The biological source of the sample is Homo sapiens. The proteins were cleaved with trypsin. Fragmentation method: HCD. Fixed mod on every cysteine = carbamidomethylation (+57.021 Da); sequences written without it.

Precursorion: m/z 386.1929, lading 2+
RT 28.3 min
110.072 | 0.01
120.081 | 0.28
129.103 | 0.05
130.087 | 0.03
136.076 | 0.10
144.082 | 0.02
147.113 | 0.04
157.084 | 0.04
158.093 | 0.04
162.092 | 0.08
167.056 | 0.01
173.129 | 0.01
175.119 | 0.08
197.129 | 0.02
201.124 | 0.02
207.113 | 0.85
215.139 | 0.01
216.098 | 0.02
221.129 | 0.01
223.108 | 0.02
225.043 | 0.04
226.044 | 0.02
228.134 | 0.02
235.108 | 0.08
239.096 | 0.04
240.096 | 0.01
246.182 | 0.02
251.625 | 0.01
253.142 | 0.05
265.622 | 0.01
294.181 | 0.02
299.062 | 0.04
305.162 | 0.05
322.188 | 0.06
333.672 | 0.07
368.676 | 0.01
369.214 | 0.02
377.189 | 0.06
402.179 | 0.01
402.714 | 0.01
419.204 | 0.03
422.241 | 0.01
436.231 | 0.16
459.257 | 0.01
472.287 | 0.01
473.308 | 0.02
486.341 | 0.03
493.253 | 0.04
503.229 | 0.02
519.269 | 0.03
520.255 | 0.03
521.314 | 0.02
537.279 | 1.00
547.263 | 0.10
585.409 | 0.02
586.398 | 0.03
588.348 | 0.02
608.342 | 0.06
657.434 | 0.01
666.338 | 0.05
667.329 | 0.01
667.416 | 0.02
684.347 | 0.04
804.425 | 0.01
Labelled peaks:
120.081 Imm-F
158.093 y1-NH3
175.119 y1
207.113 a2
216.098 int. TN
235.108 b2
305.162 y2-NH3
322.188 y2
333.672 y5-H2O++
377.189 parent-H2O++
419.204 y3-NH3
436.231 y3
519.269 y4-H2O
520.255 y4-NH3
537.279 y4
666.338 y5-H2O
684.347 y5
Possible peptides:
- SFTNFR (confidence 0.99)
PTMs: none; Intensity explained: 70%; Bond coverage: 5 of 5; Protein match: Vacuolar protein sorting-associated protein 52 homolog (VPS52, Q8N1B4); Protein's organism: Homo sapiens; Precursor neutral mass: 770.371 Da